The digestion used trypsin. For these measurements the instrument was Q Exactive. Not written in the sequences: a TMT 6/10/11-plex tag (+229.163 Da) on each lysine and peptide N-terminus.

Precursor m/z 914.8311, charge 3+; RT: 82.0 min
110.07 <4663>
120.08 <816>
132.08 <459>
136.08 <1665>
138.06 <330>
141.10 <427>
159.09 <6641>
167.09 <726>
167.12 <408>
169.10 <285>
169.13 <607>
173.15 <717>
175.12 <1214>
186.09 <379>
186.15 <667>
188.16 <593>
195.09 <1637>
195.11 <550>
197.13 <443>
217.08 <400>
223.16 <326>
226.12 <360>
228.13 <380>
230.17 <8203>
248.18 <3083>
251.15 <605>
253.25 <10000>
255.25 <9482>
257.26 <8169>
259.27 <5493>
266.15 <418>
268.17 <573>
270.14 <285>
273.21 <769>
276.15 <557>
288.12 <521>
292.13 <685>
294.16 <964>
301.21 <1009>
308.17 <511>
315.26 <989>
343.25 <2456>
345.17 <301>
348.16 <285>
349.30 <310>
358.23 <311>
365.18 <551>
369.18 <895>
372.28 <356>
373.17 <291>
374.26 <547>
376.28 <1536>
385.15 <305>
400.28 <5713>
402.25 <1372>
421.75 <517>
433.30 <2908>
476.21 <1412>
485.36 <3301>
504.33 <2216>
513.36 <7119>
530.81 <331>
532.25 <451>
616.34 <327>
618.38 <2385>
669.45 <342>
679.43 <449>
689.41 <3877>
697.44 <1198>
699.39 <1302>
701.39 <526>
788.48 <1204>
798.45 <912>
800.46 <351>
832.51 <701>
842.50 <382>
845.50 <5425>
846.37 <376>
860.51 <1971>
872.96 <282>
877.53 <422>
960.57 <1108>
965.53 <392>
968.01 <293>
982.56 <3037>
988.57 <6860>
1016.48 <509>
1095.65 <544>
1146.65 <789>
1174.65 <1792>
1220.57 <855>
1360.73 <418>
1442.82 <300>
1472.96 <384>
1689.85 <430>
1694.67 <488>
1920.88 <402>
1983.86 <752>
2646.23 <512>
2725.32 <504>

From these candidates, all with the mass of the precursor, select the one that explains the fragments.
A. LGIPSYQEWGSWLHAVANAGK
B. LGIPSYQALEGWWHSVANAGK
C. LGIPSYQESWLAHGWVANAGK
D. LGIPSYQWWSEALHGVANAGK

Answer: D
The matched b and y ions number 13 for A, 12 for B, 12 for C and 17 for D.

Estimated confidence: 0.99
Explained peaks:
230.17 cleaved tag
513.36 b3
988.57 b7
159.09 immonium W
400.28 b2
845.50 y7
110.07 immonium H
689.41 y5
485.36 a3
982.56 y8
433.30 y2
343.25 b1
618.38 y4
504.33 y3
860.51 b6
1174.65 b8
136.08 immonium Y
195.09 internal HG
376.28 y1
476.21 internal PSYQ
788.48 y6
697.44 b5
960.57 a7
315.26 a1
294.16 internal HGV
1146.65 a8
167.09 internal HG-CO
832.51 a6
292.13 internal YQ
251.15 internal LH
268.17 internal GIP
1095.65 y9
288.12 internal SEA
308.17 internal LHG
679.43 b5-H2O
1360.73 b9
217.08 internal SE
842.50 b6-H2O
228.13 internal GVA
186.09 internal AN
372.28 a2
669.45 a5
223.16 internal LH-CO
345.17 internal WW-CO
373.17 internal WW
348.16 internal PSY